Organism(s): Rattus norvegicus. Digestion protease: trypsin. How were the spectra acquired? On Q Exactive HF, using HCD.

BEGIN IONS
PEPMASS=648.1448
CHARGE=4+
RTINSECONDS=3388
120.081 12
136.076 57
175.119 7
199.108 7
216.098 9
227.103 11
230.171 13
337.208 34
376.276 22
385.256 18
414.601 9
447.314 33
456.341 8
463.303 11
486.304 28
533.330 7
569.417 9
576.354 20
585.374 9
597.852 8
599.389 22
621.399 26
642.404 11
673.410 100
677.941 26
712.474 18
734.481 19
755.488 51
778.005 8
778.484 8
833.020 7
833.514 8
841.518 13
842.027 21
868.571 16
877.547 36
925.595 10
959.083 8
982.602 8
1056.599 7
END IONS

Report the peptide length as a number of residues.
Residue count: 17.

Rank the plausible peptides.
(tmt)-LLEGIEK(tmt)IISQAYPEAK(tmt) (near certain)

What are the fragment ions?
136.076  immonium Y
199.108  int. PE-CO
216.098  int. SQ
227.103  int. PE
230.171  whole tag
337.208  y4++
376.276  y1+
447.314  y2+
456.341  b2+
576.354  y3+
621.399  b7++
642.404  b4+
673.410  y4+
677.941  b8++
734.481  b9++
755.488  b5+
778.005  b10++
833.020  b11-H2O++
833.514  b11-NH3++
842.027  b11++
877.547  b12++
959.083  b13++

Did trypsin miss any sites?
Missed after K7; count 1.

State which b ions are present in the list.
b2, b4, b5, b7, b8, b9, b10, b11, b12 and b13.

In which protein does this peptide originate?
Prolactin (Prl, P01237), residues 153 to 169; it is shared, with other genes numbering 1.

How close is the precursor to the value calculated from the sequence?
The deviation from the calculated m/z of 648.1422 is +4.0 ppm.